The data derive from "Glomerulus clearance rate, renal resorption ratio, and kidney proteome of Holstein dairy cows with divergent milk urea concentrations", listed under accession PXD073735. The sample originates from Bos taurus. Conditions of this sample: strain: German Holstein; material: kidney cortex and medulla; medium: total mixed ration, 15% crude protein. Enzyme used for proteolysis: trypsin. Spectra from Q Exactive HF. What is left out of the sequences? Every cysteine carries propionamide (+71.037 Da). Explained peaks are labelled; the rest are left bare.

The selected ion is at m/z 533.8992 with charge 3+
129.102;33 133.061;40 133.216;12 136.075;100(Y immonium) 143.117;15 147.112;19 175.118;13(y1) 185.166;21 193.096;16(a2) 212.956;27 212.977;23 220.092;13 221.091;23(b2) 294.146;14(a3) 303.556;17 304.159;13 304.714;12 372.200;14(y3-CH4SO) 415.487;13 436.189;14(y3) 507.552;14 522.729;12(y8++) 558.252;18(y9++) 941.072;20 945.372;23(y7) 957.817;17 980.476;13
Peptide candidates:
1) YGTYAVENEHM(+15.99)NR	0.99
Formula: C67H98N20O24S
Calculated mass: 1598.6784 Da
Share of listed intensity explained: 43%
Cleavages seen: 6 of 12
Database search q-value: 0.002
Organism: Bos taurus
Order not shown by the fragments: Y1-G2, T3-Y4, E7-H10, M11-N12